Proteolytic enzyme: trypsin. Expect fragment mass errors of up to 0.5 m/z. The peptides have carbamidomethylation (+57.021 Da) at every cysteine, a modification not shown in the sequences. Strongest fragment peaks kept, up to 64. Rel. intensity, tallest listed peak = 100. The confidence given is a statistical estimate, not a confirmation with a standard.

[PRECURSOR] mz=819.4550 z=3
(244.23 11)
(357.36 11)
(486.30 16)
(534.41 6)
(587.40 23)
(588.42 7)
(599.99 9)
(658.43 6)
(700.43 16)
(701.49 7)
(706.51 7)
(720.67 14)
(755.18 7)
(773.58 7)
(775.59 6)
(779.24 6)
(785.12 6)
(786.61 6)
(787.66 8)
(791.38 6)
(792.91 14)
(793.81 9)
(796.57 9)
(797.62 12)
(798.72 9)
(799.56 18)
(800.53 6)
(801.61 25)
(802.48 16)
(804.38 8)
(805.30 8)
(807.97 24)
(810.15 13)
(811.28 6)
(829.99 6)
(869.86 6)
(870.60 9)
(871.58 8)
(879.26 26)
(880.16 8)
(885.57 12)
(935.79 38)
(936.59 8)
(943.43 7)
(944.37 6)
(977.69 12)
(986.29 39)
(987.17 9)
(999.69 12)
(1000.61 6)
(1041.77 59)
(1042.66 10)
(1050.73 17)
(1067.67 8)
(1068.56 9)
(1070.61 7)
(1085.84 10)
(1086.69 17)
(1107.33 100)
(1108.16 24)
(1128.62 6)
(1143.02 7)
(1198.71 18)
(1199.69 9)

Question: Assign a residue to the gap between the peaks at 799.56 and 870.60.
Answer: That is a gap of 71.04, so it matches alanine (A) (residue mass 71.04).

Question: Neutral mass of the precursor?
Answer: 2455.343 Da, obtained as 3 × (m/z − 1.00728).

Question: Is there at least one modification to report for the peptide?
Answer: The answer is no.

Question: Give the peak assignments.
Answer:
* 244.23 = y2
* 357.36 = y3
* 486.30 = y4
* 534.41 = b12-H2O²⁺
* 587.40 = y5
* 588.42 = y5 iso1
* 599.99 = b13²⁺
* 658.43 = b7
* 700.43 = y6
* 701.49 = y6 iso1
* 720.67 = b16-H2O²⁺
* 785.12 = b17-H2O²⁺
* 786.61 = y15²⁺
* 796.57 = b9-H2O
* 799.56 = y7
* 800.53 = y7 iso1
* 870.60 = y8
* 879.26 = b19²⁺
* 885.57 = b10
* 935.79 = b20²⁺
* 986.29 = b21²⁺
* 999.69 = y9
* 1000.61 = y9 iso1
* 1041.77 = b22-H2O²⁺
* 1050.73 = b22²⁺
* 1067.67 = b12-H2O
* 1070.61 = y10
* 1107.33 = b23²⁺
* 1198.71 = b13
* 1199.69 = b13 iso1

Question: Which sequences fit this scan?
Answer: TAIVDASGVASLLSTAEAVITEIPK
Estimated confidence: 99%

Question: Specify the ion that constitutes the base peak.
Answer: The peak at m/z 1107.33 comes from b23²⁺, that is, the first 23 residues (TAIVDASGVASLLSTAEAVITEI), charge 2+.